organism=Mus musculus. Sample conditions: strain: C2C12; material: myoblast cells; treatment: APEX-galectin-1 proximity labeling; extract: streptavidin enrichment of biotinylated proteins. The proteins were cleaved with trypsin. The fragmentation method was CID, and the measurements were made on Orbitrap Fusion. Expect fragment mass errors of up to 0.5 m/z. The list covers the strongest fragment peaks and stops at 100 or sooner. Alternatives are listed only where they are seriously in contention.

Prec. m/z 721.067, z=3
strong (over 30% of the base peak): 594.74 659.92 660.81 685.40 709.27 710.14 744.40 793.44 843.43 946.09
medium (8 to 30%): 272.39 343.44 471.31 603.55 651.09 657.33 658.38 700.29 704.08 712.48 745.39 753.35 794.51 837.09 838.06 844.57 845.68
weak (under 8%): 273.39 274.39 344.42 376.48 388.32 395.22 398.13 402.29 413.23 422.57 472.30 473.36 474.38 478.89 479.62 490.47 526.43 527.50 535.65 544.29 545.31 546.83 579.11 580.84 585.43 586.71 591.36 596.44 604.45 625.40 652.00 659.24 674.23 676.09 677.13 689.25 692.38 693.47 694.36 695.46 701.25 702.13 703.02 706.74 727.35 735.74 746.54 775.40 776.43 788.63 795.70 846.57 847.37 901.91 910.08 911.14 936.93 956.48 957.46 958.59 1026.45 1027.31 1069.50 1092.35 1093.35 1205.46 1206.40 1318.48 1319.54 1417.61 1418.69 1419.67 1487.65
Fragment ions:
ion	m/z
y2	272.39
y4	471.31
y5	657.33
y6	744.40
y7	843.43
y8	956.48
y8^2+	478.89
b2	490.47
b3	591.36
b4	692.38
b5	793.44
b8^2+	546.83
b9^2+	603.55
b10^2+	659.92
b11^2+	709.27
b12^2+	753.35
b14^2+	910.08
b10-H2O^2+	651.09
b11-H2O^2+	700.29
y5 13C	658.38
b4 13C	693.47
y6 13C	745.39
b5 13C	794.51
y7 13C	844.57
Sequence: (tmt)-FLTTTPN(deam)SLLVSWQAPR (0.90)
Chemical formula: C97[13C]4H158N23[15N]O28; Monoisotopic mass: 2160.1782 Da; Intensity explained: 42%; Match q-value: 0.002; Source protein: Fibronectin (Fn1, P11276); Residues: 2001-2017; Order not shown by the fragments: F1-L2, P6-S8, P16-R17